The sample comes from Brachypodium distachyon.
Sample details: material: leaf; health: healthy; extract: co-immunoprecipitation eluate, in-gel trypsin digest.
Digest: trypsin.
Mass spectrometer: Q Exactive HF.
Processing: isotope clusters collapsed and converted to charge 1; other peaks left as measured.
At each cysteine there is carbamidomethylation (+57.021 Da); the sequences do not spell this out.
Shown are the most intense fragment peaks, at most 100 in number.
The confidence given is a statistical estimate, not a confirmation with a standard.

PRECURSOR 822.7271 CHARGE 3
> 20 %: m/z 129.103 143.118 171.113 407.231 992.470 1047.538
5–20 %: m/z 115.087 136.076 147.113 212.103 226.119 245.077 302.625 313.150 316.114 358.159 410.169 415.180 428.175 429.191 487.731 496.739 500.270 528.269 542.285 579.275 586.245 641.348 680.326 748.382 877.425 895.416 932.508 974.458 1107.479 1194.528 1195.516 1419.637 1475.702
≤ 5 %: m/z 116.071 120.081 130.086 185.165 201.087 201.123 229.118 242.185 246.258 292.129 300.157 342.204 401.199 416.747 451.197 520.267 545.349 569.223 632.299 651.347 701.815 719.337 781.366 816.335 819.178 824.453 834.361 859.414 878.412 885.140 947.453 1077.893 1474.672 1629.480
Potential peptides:
* VAEDLLKYDPQSDPNTTGDPYK [almost certain]
Mods: none; Molecular formula: C108H164N26O40; Theoretical neutral mass: 2465.1598 Da; Precursor mass error: -0.1 ppm; Share of listed intensity explained: 79%; Taxon: Brachypodium distachyon; Precursor neutral mass: 2465.159 Da
Fragment annotation: 129.10 y1-H2O | 130.09 y1-NH3 | 136.08 imm Y | 143.12 a2 | 147.11 y1 | 171.11 b2 | 201.09 internal AE | 201.12 internal DL-CO | 212.10 internal PN | 226.12 internal PQ | 229.12 internal DL | 242.19 internal LK | 245.08 internal ED | 300.16 b3 | 313.15 internal PQS | 316.11 internal AED | 342.20 internal DLL | 358.16 internal EDL | 407.23 y3 | 415.18 b4 | 428.18 internal DPQS | 487.73 y9-H2O++ | 496.74 y9++ | 500.27 a5 | 528.27 b5 | 579.28 y5 | 586.25 internal PNTTGD | 641.35 b6 | 680.33 y6 | 701.82 y13-NH3++ | 781.37 y7 | 895.42 y8 | 932.51 b8 | 974.46 y9-H2O | 992.47 y9 | 1047.54 b9 | 1194.53 y11 | 1419.64 y13